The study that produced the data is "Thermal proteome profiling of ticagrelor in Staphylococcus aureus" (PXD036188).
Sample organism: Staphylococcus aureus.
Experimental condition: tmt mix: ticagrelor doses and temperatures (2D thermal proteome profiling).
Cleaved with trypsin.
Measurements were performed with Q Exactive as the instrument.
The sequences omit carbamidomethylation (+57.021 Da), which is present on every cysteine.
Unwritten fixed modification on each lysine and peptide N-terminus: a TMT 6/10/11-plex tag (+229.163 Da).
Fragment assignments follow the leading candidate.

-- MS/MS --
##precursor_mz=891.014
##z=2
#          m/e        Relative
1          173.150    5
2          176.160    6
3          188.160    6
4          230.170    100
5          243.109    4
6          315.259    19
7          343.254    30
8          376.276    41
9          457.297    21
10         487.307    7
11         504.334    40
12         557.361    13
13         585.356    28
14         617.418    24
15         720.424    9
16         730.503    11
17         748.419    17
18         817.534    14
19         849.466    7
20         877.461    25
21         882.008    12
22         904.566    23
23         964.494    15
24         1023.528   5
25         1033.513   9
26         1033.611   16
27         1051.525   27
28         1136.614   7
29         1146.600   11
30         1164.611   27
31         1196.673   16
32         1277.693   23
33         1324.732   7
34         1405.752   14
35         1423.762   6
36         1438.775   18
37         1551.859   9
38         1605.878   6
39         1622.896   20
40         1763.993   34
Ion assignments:
376.276 → y1
504.334 → y2
617.418 → y3
730.503 → y4
817.534 → y5
904.566 → y6
1033.611 → y7
1196.673 → y8
1324.732 → y9
1438.775 → y10
343.254 → b1
457.297 → b2
585.356 → b3
748.419 → b4
877.461 → b5
964.494 → b6
1051.525 → b7
1164.611 → b8
1277.693 → b9
1405.752 → b10
487.307 → y2-NH3
1033.513 → b7-H2O
1146.600 → b8-H2O
315.259 → a1
557.361 → a3
720.424 → a4
849.466 → a5
1023.528 → a7
1136.614 → a8
882.008 → precursor-H2O²⁺
243.109 → internal NQ
230.170 → whole tag
Ranking:
- LNQYESSLIQK 0.99
Chemical formula: C74[13C]8H135N17[15N]2O24
Cleavages seen: 10 of 10
Measured neutral mass: 1780.013 Da
Residues whose order the peaks leave open: none